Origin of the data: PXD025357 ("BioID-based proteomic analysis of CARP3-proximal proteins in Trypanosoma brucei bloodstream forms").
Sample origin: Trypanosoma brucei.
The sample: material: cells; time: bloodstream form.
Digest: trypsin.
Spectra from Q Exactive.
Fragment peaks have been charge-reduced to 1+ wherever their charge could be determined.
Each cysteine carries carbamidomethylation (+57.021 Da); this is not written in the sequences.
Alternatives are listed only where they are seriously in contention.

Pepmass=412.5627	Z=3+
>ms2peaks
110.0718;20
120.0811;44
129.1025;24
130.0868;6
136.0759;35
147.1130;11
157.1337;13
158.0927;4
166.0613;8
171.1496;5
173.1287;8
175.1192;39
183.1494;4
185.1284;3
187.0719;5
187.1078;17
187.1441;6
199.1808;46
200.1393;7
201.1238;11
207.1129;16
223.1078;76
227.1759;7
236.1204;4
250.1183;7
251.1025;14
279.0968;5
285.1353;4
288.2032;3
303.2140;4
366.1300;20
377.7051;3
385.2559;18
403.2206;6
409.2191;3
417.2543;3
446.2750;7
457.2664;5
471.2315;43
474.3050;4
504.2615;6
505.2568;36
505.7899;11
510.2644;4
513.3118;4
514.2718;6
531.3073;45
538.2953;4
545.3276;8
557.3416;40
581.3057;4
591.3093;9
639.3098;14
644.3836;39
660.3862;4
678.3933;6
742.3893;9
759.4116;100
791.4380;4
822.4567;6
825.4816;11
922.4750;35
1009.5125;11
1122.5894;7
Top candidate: IISYDINNKR
Confidence: 0.99
Precursor error: -0.6 ppm | Intensity explained: 52% | Cleavages seen: 8 of 9 | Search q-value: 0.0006 | Protein: Pretranslocation protein, alpha subunit, putative (Tb11.02.4100, Q385E6) | Position in protein: 98-107 | Protein's organism: Trypanosoma brucei
Fragment annotation:
* 759.4116 = y6
* 223.1078 = internal-SY-CO
* 199.1808 = a2
* 175.1192 = y1
* 644.3836 = y5
* 505.2568 = y8^2+
* 136.0759 = imm(Y)
* 922.4750 = y7
* 366.1300 = internal-SYD
* 251.1025 = internal-SY
* 1009.5125 = y8
* 201.1238 = internal-IS
* 742.3893 = y6-NH3
* 173.1287 = internal-IS-CO
* 227.1759 = b2
* 1122.5894 = y9
* 514.2718 = y4-NH3
* 279.0968 = internal-YD
* 158.0927 = y1-NH3
* 303.2140 = y2
* 417.2543 = y3